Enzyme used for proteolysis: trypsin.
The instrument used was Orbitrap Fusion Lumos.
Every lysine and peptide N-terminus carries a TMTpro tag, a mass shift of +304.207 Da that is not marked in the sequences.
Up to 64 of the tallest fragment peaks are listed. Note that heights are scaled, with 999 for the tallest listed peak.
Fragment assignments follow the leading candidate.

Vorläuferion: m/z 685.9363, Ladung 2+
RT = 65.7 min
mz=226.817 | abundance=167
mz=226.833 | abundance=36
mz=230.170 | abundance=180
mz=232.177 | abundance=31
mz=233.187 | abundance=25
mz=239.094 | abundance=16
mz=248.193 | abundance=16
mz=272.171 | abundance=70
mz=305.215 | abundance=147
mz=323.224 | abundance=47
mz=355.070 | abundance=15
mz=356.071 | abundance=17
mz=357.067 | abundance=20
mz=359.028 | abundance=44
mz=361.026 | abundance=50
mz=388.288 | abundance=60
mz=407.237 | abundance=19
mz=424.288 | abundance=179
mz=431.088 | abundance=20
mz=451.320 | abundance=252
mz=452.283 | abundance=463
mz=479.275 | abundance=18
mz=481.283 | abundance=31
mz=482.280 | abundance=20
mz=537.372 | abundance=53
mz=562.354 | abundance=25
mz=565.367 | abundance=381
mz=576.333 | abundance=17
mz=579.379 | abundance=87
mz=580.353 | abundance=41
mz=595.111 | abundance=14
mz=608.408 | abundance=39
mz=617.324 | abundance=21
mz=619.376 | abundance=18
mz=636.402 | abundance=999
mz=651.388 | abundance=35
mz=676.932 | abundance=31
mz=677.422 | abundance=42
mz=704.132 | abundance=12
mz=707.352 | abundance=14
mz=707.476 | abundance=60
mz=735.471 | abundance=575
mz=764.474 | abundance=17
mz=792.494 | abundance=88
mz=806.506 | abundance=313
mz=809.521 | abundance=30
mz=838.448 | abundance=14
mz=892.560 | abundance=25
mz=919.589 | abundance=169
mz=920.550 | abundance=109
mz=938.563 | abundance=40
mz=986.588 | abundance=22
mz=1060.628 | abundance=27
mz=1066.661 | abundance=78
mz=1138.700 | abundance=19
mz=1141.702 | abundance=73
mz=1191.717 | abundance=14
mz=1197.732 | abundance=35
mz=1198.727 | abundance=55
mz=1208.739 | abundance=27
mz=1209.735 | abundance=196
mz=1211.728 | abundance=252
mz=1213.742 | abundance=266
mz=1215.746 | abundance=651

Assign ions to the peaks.
451.32 (y1) | 579.38 (y2) | 806.51 (y5) | 919.59 (y6) | 452.28 (b1) | 565.37 (b2) | 636.40 (b3) | 735.47 (b4) | 792.49 (b5) | 920.55 (b6) | 562.35 (y2-NH3) | 619.38 (y3-NH3) | 424.29 (a1) | 537.37 (a2) | 608.41 (a3) | 707.48 (a4) | 892.56 (a6) | 676.93 (precursor-H2O^2+) | 677.42 (precursor-NH3^2+) | 305.22 (intact tag)

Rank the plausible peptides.
  FIAVGQK, probability 0.99